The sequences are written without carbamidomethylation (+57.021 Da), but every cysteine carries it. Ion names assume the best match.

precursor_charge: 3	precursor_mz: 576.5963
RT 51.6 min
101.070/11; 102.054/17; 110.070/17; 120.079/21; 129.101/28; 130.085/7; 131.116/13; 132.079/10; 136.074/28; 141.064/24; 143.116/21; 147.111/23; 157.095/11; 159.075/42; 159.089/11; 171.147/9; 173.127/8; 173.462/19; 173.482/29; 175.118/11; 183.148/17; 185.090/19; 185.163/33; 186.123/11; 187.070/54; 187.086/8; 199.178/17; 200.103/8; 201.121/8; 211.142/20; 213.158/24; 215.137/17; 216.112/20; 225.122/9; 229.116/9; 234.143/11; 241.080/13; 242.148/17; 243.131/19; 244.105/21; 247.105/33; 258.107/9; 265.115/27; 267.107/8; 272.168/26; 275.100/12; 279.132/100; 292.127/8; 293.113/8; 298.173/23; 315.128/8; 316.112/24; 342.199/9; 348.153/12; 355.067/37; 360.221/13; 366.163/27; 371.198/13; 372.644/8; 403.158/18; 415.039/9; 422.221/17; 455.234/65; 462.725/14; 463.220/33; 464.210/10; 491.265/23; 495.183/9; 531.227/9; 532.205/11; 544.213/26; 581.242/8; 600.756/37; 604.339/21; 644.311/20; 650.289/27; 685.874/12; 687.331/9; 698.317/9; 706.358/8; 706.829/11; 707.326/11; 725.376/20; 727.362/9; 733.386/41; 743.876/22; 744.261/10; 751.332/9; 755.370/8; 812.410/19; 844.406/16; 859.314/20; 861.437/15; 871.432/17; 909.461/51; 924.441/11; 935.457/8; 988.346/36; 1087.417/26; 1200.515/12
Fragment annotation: [(372.644, "y(6)^2"), (859.314, "y(7) +D"), (988.346, "y(8) +E"), (1087.417, "y(9) +V"), (544.213, "y(9)^2"), (1200.515, "y(10) +L"), (600.756, "y(10)^2"), (650.289, "y(11)^2 +V"), (706.829, "y(12)^2 +L"), (187.070, "b(2) +GE"), (316.112, "b(3) +E"), (698.317, "y(12)-NH3^2"), (159.075, "a(2)"), (102.054, "imm(E)"), (110.070, "imm(H)"), (707.326, "y(12)^2 isotope")]
Likeliest peptide: GEELVLVEDHDRDSD
Match confidence: firm
Elemental formula: C70H110N20O31 | Calculated monoisotopic mass: 1726.7646 Da | Precursor mass error: +1.4 ppm | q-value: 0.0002 | Neutral mass: 1726.767 Da
Probable second peptide in the scan: EYQELMNVK (2+, m/z 577.28): y(1) 147.111, y(3) 360.221, y(5) 604.339, y(6) 733.386, y(7) 861.437

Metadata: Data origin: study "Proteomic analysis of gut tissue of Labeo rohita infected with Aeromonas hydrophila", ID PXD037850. The sample analysed here came from Labeo rohita. The sample: material: intestine tissue; treatment: vehicle (PBS injection); time: 48 hours post infection. Digestion protease: trypsin. Acquisition details: instrument Orbitrap Fusion, fragmentation HCD.